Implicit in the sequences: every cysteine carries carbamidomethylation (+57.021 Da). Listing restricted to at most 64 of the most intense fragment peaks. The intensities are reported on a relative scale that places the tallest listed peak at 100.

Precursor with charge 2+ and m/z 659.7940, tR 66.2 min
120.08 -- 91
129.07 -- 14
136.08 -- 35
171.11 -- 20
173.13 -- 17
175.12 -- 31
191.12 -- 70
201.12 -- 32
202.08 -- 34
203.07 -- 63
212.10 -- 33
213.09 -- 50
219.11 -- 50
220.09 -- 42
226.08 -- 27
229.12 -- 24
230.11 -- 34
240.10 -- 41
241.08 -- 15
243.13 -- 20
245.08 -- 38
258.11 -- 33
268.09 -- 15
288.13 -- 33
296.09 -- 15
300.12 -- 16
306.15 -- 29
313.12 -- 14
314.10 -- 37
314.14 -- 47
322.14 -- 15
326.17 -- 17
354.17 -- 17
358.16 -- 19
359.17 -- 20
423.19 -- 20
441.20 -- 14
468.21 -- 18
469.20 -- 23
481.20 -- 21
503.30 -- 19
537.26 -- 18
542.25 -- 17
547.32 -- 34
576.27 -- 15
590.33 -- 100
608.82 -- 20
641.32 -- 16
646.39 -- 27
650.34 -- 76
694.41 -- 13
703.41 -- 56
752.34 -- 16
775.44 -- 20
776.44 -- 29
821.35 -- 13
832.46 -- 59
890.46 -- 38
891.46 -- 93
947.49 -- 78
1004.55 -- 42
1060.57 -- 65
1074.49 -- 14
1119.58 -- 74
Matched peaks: {"y2 +NS": 220.09, "b2 +FA": 219.11, "b3 +S": 306.15, "y2-18": 202.08, "y2-17": 203.07, "b3-18": 288.13, "b4-18": 359.17, "a2": 191.12, "ASA-18 internal": 212.10, "ASA internal": 230.11, "SAY internal": 322.14, "SAYT internal": 423.19, "imm F": 120.08, "imm Y": 136.08}
Proposed peptides:
1) FASAYTESLENS, 90%
Formula: C57H83N13O23 | Calculated mass: 1317.5725 Da | Precursor error: +0.7 ppm | Share of listed intensity explained: 26% | Bond coverage: 3 of 11 | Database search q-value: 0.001 | Taxon: Mycobacterium tuberculosis | Measured neutral mass: 1317.573 Da
Probably co-isolated: TPDIDEVGITTR (2+, m/z 658.84): y1 175.12, b3 314.14, y5 547.32, y6 646.39, y7 775.44, y8 890.46

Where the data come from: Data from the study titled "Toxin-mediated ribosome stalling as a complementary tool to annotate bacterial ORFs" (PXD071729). The biological material was derived from Mycobacterium tuberculosis H37Rv. Digest: trypsin. Tandem mass spectra were obtained on Orbitrap Eclipse.